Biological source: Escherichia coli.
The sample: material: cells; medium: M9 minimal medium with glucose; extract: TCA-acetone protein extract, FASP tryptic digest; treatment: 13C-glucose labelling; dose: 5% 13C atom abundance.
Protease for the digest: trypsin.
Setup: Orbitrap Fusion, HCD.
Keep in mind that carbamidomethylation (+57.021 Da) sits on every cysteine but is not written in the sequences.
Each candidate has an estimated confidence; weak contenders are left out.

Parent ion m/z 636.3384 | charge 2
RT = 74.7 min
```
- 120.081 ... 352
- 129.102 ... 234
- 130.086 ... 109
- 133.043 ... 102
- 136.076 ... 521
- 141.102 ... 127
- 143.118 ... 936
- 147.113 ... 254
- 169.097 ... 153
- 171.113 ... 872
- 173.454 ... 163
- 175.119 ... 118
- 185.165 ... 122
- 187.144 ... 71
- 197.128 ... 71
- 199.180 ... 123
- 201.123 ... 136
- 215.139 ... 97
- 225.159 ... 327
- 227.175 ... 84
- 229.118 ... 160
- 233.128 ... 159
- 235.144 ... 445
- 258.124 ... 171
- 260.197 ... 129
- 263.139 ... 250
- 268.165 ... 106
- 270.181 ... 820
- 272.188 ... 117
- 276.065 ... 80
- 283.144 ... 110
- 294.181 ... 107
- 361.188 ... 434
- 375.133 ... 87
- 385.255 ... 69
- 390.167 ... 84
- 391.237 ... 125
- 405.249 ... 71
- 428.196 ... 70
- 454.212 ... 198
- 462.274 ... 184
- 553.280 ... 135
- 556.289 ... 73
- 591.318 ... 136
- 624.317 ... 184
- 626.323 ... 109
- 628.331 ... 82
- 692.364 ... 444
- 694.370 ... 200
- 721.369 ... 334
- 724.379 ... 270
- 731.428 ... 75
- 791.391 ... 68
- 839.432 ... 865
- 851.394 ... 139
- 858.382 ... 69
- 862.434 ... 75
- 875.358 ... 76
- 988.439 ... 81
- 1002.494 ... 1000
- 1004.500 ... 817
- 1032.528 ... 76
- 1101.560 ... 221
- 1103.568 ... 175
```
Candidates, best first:
#1 GLVYFTEAMLK	very strong, 99%
PTMs: none
Chemical formula: C60H94N12O16S
Calculated monoisotopic mass: 1270.6631 Da
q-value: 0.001
Protein: NADP-specific glutamate dehydrogenase (gdhA, P00370)
Position in protein: 214-224
Taxon: Escherichia coli
Measured neutral mass: 1270.662 Da
Annotation:
```
- 120.081 ... 352 [immonium F]
- 129.102 ... 234 [y1-H2O]
- 130.086 ... 109 [y1-NH3]
- 133.043 ... 102 [unassigned]
- 136.076 ... 521 [immonium Y]
- 141.102 ... 127 [unassigned]
- 143.118 ... 936 [a2]
- 147.113 ... 254 [y1]
- 169.097 ... 153 [unassigned]
- 171.113 ... 872 [b2]
- 173.454 ... 163 [unassigned]
- 175.119 ... 118 [unassigned]
- 185.165 ... 122 [unassigned]
- 187.144 ... 71 [unassigned]
- 197.128 ... 71 [unassigned]
- 199.180 ... 123 [unassigned]
- 201.123 ... 136 [unassigned]
- 215.139 ... 97 [unassigned]
- 225.159 ... 327 [unassigned]
- 227.175 ... 84 [unassigned]
- 229.118 ... 160 [unassigned]
- 233.128 ... 159 [unassigned]
- 235.144 ... 445 [internal VY-CO]
- 258.124 ... 171 [unassigned]
- 260.197 ... 129 [y2]
- 263.139 ... 250 [internal VY]
- 268.165 ... 106 [unassigned]
- 270.181 ... 820 [b3]
- 272.188 ... 117 [unassigned]
- 276.065 ... 80 [unassigned]
- 283.144 ... 110 [unassigned]
- 294.181 ... 107 [unassigned]
- 361.188 ... 434 [unassigned]
- 375.133 ... 87 [unassigned]
- 385.255 ... 69 [unassigned]
- 390.167 ... 84 [unassigned]
- 391.237 ... 125 [y3]
- 405.249 ... 71 [unassigned]
- 428.196 ... 70 [unassigned]
- 454.212 ... 198 [unassigned]
- 462.274 ... 184 [y4]
- 553.280 ... 135 [unassigned]
- 556.289 ... 73 [unassigned]
- 591.318 ... 136 [y5]
- 624.317 ... 184 [unassigned]
- 626.323 ... 109 [unassigned]
- 628.331 ... 82 [unassigned]
- 692.364 ... 444 [y6]
- 694.370 ... 200 [unassigned]
- 721.369 ... 334 [unassigned]
- 724.379 ... 270 [unassigned]
- 731.428 ... 75 [unassigned]
- 791.391 ... 68 [unassigned]
- 839.432 ... 865 [y7]
- 851.394 ... 139 [unassigned]
- 858.382 ... 69 [unassigned]
- 862.434 ... 75 [unassigned]
- 875.358 ... 76 [unassigned]
- 988.439 ... 81 [unassigned]
- 1002.494 ... 1000 [y8]
- 1004.500 ... 817 [unassigned]
- 1032.528 ... 76 [unassigned]
- 1101.560 ... 221 [y9]
- 1103.568 ... 175 [unassigned]
```